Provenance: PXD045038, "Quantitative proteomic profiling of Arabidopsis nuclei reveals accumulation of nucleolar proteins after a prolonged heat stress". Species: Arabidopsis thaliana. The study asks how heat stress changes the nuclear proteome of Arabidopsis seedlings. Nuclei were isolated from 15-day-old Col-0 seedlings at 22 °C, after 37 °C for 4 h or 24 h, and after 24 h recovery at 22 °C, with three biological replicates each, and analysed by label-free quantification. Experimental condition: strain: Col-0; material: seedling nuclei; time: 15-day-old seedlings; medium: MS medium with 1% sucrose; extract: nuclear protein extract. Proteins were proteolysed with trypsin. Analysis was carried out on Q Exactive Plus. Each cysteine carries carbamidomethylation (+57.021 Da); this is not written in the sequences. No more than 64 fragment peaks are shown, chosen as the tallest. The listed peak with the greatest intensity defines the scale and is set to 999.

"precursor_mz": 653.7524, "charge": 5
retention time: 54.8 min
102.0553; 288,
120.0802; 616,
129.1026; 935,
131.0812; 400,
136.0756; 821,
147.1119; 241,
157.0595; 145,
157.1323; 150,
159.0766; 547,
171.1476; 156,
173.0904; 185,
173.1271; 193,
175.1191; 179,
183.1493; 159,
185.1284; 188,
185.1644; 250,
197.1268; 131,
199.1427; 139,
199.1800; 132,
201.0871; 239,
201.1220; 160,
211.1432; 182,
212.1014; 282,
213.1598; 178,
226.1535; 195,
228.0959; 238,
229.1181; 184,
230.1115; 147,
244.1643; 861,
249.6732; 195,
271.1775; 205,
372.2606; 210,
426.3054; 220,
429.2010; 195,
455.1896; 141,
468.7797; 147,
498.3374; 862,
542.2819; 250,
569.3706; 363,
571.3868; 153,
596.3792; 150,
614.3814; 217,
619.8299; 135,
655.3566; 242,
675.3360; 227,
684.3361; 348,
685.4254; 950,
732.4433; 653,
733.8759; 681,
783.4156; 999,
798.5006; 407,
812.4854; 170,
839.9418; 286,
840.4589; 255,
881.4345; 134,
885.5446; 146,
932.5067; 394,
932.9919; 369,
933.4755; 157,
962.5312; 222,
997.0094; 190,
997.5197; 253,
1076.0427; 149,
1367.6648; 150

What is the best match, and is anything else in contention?
KLAISTALSSAASAEGGAIVVEEFGEKFEKPK
Confidence in the match: 0.99

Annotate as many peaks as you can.
147.1119 -> y1 | 244.1643 -> y2 | 372.2606 -> y3 | 962.5312 -> y8 | 619.8299 -> y10++ | 1367.6648 -> y11 | 684.3361 -> y11++ | 733.8759 -> y12++ | 783.4156 -> y13++ | 839.9418 -> y14++ | 932.5067 -> y17++ | 997.0094 -> y18++ | 1076.0427 -> y20++ | 426.3054 -> b4 | 614.3814 -> b6 | 685.4254 -> b7 | 798.5006 -> b8 | 885.5446 -> b9 | 129.1026 -> y1-H2O | 226.1535 -> y2-H2O | 675.3360 -> y11-H2O++ | 596.3792 -> b6-H2O | 131.0812 -> internal-SA-CO | 157.1323 -> internal-LA-CO | 159.0766 -> internal-SA | 171.1476 -> internal-VV-CO | 173.0904 -> internal-TA | 173.1271 -> internal-IS-CO | 185.1284 -> internal-LA | 185.1644 -> internal-IV-CO | 199.1427 -> internal-VV | 201.0871 -> internal-AE | 201.1220 -> internal-IS | 212.1014 -> internal-SAA-H2O | 213.1598 -> internal-IV | 229.1181 -> internal-VE | 230.1115 -> internal-SAA | 102.0553 -> immonium E | 120.0802 -> immonium F | 997.5197 -> y18++ 13C

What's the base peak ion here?
The signal at m/z 783.4156 is annotated y13++: the last 13 residues (VVEEFGEKFEKPK), charge 2+.

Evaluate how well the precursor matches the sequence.
Calculation gives m/z 653.7531, hence an error of -1.0 ppm.